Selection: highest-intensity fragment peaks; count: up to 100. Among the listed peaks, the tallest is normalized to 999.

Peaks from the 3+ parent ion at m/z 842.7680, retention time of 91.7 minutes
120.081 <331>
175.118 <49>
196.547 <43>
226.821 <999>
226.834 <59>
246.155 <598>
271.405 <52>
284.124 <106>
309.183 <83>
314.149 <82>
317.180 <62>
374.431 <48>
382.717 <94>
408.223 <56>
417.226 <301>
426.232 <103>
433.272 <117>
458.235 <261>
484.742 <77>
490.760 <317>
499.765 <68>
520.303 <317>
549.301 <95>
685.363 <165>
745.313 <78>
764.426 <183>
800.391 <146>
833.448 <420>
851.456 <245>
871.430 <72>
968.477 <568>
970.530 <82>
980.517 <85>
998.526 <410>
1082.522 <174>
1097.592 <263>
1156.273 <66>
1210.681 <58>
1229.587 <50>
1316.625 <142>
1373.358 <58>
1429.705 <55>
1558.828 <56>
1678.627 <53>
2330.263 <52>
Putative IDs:
- [TMTpro]-QSPFSFVLSFNPADVQPN[Deamidated]AR (confidence 0.99)
PTMs: a TMTpro tag on the N-terminus and deamidation on N18
Matched intensity: 65%
Cleavages seen: 16 of 19
Residues whose order the peaks leave open: P3-F4, V15-Q16, P17-N18
Ion assignments: 120.081 = Imm-F | 175.118 = y1 | 246.155 = y2 | 284.124 = internal-PAD | 433.272 = b1 | 458.235 = y4 | 484.742 = y9++ | 520.303 = b2 | 685.363 = y6 | 764.426 = b4 | 800.391 = y7 | 833.448 = b5-H2O | 851.456 = b5 | 871.430 = y8 | 968.477 = y9 | 970.530 = a6 | 980.517 = b6-H2O | 998.526 = b6 | 1082.522 = y10 | 1097.592 = b7 | 1210.681 = b8 | 1229.587 = y11 | 1316.625 = y12 | 1429.705 = y13 | 1558.828 = b11

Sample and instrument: Cleaved with trypsin. MS/MS acquired on Orbitrap Fusion Lumos.